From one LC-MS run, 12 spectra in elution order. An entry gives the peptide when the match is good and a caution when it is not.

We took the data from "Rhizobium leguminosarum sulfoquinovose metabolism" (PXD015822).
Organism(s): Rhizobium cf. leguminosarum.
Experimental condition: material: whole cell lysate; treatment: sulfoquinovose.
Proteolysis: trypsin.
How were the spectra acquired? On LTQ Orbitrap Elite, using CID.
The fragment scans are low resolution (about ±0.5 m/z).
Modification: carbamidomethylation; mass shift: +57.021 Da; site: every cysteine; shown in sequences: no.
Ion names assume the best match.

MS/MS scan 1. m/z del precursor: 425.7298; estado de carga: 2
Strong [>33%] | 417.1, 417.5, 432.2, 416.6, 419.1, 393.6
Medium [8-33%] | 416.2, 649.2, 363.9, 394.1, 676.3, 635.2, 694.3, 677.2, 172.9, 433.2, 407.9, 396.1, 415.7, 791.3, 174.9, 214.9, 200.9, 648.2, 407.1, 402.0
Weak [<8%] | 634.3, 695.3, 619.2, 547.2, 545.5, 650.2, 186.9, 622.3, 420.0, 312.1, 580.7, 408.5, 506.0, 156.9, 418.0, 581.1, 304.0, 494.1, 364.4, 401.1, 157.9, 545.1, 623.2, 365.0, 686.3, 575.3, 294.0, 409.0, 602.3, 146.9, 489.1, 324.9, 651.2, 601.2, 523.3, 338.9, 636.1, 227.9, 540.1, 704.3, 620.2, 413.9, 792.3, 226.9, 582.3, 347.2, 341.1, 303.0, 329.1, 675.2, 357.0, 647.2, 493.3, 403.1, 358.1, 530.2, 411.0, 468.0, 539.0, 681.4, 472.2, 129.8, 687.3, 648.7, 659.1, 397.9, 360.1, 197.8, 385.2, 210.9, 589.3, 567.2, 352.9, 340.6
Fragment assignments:
174.9  y1
304.0  b2
401.1  b3-H2O
402.0  b3-NH3
403.1  b3-NH3 13C
417.1  precursor-H2O 2+
417.5  precursor-NH3 2+
419.1  b3
420.0  b3 13C
432.2  y4
433.2  y4 13C
489.1  b4-NH3
530.2  y5-NH3
547.2  y5
601.2  b5-H2O
619.2  b5
620.2  b5 13C
676.3  b6
694.3  y6
695.3  y6 13C
Candidate: RFDSLGR
ID confidence: 99%

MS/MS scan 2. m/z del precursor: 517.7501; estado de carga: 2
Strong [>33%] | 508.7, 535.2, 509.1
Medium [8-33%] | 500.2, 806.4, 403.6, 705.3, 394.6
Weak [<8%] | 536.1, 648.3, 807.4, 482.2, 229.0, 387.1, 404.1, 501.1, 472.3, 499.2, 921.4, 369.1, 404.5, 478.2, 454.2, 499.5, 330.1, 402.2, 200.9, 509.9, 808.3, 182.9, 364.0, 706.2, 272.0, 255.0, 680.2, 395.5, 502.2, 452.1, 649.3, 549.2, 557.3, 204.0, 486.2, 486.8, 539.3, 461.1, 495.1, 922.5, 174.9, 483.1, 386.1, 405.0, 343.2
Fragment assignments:
229.0  b2
330.1  b3
364.0  y3
369.1  b4-H2O
387.1  b4
394.6  y8-H2O 2+
403.6  y8 2+
472.3  a5
478.2  y4
482.2  b5-H2O
483.1  b5-H2O 13C
500.2  b5
501.1  b5 13C
508.7  precursor-H2O 2+
535.2  y5
536.1  y5 13C
557.3  b6
648.3  y6
649.3  y6 13C
705.3  y7
706.2  y7 13C
806.4  y8
807.4  y8 13C
921.4  y9
922.5  y9 13C
Candidate: LDTGIGNCGK
ID confidence: 99%

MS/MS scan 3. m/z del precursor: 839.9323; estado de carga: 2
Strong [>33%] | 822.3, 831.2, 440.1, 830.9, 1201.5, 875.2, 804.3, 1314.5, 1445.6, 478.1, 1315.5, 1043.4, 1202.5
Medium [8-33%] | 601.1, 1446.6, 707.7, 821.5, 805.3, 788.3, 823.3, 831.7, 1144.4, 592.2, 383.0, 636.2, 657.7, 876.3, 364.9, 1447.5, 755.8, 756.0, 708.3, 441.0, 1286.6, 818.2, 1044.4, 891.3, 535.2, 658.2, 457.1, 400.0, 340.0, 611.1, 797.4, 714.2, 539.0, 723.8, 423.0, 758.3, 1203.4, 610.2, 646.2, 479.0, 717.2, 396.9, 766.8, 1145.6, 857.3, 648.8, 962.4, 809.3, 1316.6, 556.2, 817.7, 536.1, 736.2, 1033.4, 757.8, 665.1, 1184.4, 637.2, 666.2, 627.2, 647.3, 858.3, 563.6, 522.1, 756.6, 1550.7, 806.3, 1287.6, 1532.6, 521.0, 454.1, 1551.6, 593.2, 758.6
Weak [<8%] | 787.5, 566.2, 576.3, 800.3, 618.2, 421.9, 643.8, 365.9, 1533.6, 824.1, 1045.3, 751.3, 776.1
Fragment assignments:
364.9  y3
478.1  b4 or y4
535.2  y5
601.1  y13 2+ or b13 2+
636.2  y6
637.2  y6 13C
646.2  b6
707.7  y15 2+
717.2  b7
788.3  b8
804.3  y8
805.3  y8 13C
831.2  precursor-H2O 2+
857.3  b9-H2O
875.2  b9
876.3  b9 13C
891.3  y9
962.4  y10
1033.4  y11
1043.4  b11
1044.4  b11 13C
1144.4  b12
1184.4  b13-NH3
1201.5  y13
1202.5  y13 13C
1286.6  a14
1314.5  b14
1315.5  b14 13C
1445.6  b15
1446.6  b15 13C
1532.6  b16
1533.6  b16 13C
Candidate: YTGRPAAASPATGLMSK
ID confidence: 99%

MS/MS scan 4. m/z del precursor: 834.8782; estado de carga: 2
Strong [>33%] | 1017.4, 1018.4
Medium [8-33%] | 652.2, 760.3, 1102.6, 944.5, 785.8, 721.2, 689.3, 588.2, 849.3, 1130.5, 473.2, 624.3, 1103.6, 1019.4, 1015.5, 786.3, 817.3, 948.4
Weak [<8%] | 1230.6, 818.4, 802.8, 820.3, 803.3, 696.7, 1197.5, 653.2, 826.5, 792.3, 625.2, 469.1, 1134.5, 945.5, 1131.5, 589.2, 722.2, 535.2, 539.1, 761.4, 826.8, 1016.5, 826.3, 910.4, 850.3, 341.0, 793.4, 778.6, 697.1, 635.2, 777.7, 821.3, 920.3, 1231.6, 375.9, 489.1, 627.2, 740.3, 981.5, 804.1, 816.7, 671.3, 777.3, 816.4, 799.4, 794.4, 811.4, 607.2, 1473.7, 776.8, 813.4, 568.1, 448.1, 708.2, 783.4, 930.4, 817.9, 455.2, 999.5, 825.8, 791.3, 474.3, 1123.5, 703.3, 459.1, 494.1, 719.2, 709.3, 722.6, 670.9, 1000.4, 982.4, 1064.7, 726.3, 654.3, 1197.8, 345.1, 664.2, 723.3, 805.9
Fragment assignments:
448.1  y4
535.2  y5
539.1  b4
624.3  a5
652.2  b5
653.2  b5 13C
664.2  y6
703.3  y7-H2O
721.2  y7
722.2  y7 13C
820.3  b7
821.3  b7 13C
849.3  y9
850.3  y9 13C
920.3  y10
930.4  b9-H2O
948.4  b9
999.5  y11-H2O
1017.4  y11
1018.4  y11 13C
1130.5  y12
1131.5  y12 13C
1134.5  b11
Candidate: LYDM[Oxidation]LPAGAGESSEGR
ID confidence: 99%

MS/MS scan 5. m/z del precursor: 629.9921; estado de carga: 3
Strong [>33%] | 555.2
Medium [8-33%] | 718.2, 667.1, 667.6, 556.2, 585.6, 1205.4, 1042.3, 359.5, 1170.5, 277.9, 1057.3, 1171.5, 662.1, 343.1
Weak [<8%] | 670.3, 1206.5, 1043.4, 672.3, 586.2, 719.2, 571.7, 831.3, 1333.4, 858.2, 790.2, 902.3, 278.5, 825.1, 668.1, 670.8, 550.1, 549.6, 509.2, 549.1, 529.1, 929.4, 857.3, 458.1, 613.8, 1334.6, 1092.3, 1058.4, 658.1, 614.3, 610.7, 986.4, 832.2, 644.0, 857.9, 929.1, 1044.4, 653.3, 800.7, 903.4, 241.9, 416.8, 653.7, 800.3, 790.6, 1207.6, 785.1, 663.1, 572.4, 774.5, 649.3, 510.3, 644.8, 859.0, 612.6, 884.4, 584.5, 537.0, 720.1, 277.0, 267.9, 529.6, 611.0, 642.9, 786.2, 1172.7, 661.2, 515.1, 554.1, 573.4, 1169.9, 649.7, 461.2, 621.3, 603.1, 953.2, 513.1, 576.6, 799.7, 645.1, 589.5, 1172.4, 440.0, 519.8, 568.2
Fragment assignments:
277.9  y5 2+
343.1  y3
359.5  y6 2+
458.1  y4
529.1  b10 2+
549.1  b5
549.6  y10 2+
555.2  y5
556.2  y5 13C
585.6  b11 2+
613.8  y11 2+
662.1  b6
663.1  b6 13C
667.1  b12 2+
670.3  y12 2+
718.2  y6
719.2  y6 13C
790.2  b7
831.3  y7
832.2  y7 13C
902.3  y8
903.4  y8 13C
986.4  b9
1057.3  b10
1058.4  b10 13C
1170.5  b11
1171.5  b11 13C
Candidate: SSDCVLKPVAIYPDPAR
ID confidence: 80%
Alternatives: SSDCVLKPVALYPDPAR - 20%
The I/L forms fit the peaks equally well.

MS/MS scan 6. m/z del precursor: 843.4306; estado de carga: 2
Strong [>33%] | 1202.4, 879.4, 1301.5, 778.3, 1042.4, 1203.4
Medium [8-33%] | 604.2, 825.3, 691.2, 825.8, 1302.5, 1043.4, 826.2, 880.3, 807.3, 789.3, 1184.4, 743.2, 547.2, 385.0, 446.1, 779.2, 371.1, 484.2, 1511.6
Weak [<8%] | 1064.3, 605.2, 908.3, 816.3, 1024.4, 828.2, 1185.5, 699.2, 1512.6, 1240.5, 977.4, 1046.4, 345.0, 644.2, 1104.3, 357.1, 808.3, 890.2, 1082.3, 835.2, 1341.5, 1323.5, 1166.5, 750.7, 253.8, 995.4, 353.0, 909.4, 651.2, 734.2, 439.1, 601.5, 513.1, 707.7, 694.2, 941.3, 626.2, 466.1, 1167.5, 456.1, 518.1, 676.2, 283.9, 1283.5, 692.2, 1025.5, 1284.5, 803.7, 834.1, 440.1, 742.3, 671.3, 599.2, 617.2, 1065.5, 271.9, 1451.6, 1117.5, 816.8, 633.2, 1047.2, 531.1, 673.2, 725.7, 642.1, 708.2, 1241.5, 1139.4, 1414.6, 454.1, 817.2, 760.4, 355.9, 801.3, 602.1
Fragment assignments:
345.0  y3
357.1  a4
385.0  b4
446.1  y4
456.1  a5
466.1  b5-H2O
484.2  b5
547.2  y5
604.2  y6
605.2  y6 13C
626.2  b6-H2O
644.2  b6
651.2  y12 2+
691.2  y7
692.2  y7 13C
707.7  y13 2+
743.2  y14 2+
778.3  y8
779.2  y8 13C
789.3  b7-H2O
807.3  b7
808.3  b7 13C
879.4  y9
880.3  y9 13C
890.2  b8-H2O
908.3  b8
909.4  b8 13C
977.4  b9-H2O
995.4  b9
1024.4  y10-H2O
1042.4  y10
1043.4  y10 13C
1064.3  b10-H2O
1065.5  b10-H2O 13C
1082.3  b10
1139.4  b11
1184.4  y11-H2O
1202.4  y11
1203.4  y11 13C
1240.5  b12
1241.5  b12 13C
1283.5  y12-H2O
1301.5  y12
1302.5  y12 13C
1323.5  b13-H2O
1341.5  b13
1414.6  y13
1511.6  b15
1512.6  b15 13C
Candidate: LSAIVCYTSSGTTGLR
ID confidence: 99%

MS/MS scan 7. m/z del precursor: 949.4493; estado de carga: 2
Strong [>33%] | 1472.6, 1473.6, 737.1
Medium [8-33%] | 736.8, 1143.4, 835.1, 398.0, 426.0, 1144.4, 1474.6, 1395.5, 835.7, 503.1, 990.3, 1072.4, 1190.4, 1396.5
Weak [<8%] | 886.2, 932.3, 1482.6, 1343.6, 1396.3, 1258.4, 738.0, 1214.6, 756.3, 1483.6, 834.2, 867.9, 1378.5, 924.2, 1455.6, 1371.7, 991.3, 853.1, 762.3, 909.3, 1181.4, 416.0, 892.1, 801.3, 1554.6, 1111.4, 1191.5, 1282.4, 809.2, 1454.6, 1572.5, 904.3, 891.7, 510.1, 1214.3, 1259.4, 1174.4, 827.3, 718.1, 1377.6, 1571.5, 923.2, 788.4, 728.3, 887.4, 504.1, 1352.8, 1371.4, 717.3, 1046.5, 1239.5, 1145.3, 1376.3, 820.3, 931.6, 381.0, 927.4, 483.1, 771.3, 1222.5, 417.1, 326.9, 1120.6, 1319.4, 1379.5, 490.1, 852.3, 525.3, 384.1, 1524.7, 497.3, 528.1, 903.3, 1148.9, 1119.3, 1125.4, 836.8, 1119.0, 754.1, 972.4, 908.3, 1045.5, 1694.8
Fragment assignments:
398.0  a4 or y4-H2O
416.0  y4
426.0  b4
503.1  y5
504.1  y5 13C
717.3  y7
737.1  y14 2+
762.3  b8-NH3
835.1  y16 2+
903.3  y8
908.3  b9
972.4  y9-H2O
990.3  y9
991.3  y9 13C
1119.3  y10
1181.4  b11
1190.4  y11
1191.5  y11 13C
1282.4  b12
1377.6  b13-H2O
1378.5  b13-NH3
1379.5  b13-NH3 13C
1395.5  b13
1455.6  y14-NH3
1472.6  y14
1473.6  y14 13C
1482.6  b14
1483.6  b14 13C
1554.6  y15-NH3
Candidate: DNPVPGQAESWTISPDGK
ID confidence: 99%

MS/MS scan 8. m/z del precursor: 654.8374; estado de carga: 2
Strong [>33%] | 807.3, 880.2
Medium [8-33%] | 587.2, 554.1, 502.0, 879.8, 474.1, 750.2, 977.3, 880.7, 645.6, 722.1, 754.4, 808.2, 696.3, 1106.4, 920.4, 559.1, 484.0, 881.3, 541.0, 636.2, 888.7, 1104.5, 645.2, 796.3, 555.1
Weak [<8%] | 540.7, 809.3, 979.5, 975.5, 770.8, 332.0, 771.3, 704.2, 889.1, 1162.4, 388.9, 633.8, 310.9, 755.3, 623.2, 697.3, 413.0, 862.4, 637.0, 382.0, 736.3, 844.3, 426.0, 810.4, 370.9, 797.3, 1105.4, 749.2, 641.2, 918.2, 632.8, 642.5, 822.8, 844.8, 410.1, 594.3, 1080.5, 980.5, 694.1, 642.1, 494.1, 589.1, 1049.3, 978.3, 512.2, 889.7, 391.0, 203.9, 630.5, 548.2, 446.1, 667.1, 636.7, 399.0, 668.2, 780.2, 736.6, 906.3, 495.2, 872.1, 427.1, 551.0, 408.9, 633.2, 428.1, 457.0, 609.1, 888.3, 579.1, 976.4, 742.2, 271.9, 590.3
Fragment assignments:
332.0  b3
370.9  b4-H2O
391.0  y3
474.1  a5
484.0  b5-H2O
502.0  b5
541.0  b6-H2O
554.1  y10 2+
559.1  b6
587.2  y5
645.6  precursor-H2O 2+
704.2  b7-H2O
722.1  b7
750.2  y6
807.3  y7
808.2  y7 13C
918.2  b9
920.4  y8
977.3  y9
978.3  y9 13C
1049.3  b10
1106.4  y10
1162.4  b11
Candidate: MAEGIGYPVMLK
ID confidence: 99%

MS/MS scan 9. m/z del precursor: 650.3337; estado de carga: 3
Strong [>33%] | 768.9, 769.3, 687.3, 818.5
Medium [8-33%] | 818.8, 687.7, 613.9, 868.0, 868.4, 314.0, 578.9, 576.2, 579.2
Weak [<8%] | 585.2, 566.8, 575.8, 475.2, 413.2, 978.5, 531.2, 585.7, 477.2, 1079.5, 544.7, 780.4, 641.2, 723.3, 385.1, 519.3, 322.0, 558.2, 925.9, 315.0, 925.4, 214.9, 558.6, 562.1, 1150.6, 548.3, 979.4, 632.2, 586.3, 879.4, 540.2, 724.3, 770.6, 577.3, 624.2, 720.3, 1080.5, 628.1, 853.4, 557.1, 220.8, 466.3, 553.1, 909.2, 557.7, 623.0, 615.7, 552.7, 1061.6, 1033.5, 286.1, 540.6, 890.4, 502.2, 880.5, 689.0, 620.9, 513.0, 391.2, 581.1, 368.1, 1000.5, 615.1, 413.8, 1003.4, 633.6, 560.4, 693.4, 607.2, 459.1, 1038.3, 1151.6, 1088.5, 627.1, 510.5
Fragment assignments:
214.9  b2
314.0  b3
413.2  b4
475.2  y9 2+
558.2  b5-H2O
576.2  b5
577.3  b5 13C
578.9  y16 3+
585.2  y11 2+
613.9  y12 2+
687.3  y13 2+
723.3  b6
724.3  b6 13C
768.9  y14 2+
780.4  b7
818.5  y15 2+
868.0  y16 2+
925.4  y17 2+
Candidate: VDVVYFGGYHPEGGLLAR
ID confidence: 99%

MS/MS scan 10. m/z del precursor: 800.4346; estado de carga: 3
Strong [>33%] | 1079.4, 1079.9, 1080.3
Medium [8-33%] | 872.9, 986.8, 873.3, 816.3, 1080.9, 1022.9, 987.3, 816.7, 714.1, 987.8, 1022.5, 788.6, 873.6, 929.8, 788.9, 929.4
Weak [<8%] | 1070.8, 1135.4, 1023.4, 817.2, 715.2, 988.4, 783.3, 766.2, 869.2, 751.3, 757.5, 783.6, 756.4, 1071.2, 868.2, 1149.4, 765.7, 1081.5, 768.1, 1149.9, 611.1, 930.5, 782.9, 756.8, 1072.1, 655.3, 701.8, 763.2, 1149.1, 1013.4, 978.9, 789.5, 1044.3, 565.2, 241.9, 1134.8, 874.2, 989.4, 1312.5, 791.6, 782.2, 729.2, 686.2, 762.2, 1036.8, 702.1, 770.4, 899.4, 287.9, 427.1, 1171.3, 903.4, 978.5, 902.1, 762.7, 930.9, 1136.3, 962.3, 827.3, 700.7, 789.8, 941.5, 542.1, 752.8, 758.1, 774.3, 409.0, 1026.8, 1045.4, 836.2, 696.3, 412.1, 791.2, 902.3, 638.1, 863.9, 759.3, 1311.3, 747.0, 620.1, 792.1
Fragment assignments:
655.3  b6
701.8  y12 2+
770.4  y7
816.3  y14 2+
872.9  y15 2+
929.8  y16 2+
986.8  y17 2+
1022.9  y18 2+
1079.4  y19 2+
Candidate: LQNADLLTQYNLIEADLARPK
ID confidence: 99%

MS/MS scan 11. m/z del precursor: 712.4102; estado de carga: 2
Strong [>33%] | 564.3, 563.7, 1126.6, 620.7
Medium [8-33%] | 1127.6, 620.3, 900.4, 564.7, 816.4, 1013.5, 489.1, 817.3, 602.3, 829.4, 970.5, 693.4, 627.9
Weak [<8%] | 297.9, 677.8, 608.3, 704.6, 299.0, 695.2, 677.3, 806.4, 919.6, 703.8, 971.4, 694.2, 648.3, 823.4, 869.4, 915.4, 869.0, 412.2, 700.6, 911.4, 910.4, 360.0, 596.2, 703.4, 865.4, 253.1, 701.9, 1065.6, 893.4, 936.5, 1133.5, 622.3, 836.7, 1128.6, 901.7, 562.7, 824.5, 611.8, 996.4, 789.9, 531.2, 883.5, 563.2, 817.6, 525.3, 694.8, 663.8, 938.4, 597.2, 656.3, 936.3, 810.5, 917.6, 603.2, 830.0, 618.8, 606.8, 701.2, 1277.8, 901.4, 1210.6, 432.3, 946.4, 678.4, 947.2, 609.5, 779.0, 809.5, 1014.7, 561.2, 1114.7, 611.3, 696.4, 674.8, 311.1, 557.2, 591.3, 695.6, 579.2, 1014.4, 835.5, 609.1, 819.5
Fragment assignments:
432.3  y4
531.2  y5
564.3  y11 2+
591.3  b6-NH3
608.3  b6
620.7  y12 2+
648.3  b7-NH3
816.4  y8
893.4  b9
915.4  y9
1126.6  y11
1127.6  y11 13C
1277.8  b13
Candidate: LALPNVGEVVDAVK
ID confidence: 99%

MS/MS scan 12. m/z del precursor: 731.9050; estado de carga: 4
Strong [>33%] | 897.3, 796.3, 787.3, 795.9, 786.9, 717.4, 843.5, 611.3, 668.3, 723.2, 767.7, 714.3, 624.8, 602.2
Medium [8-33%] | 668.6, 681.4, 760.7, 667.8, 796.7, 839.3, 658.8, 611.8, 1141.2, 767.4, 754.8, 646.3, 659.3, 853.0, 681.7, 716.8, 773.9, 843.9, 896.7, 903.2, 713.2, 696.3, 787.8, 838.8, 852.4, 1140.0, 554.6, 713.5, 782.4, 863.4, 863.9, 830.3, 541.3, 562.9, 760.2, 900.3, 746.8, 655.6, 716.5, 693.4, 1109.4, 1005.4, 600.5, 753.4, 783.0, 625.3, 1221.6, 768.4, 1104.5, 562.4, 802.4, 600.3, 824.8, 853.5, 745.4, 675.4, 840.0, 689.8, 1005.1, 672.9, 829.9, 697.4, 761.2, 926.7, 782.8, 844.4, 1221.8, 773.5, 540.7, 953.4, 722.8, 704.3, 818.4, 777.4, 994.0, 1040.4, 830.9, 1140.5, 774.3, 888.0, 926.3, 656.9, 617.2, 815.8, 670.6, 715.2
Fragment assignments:
611.3  b12 2+
646.3  y6
667.8  b13 2+
681.4  y13 2+
717.4  y7
760.7  b23 3+
767.7  y15 2+
796.3  y16 2+
839.3  b17 2+
1221.6  b12
Candidate: SMTDGLHVGPILLGTALPAHILAPSVTSR
ID confidence: 99%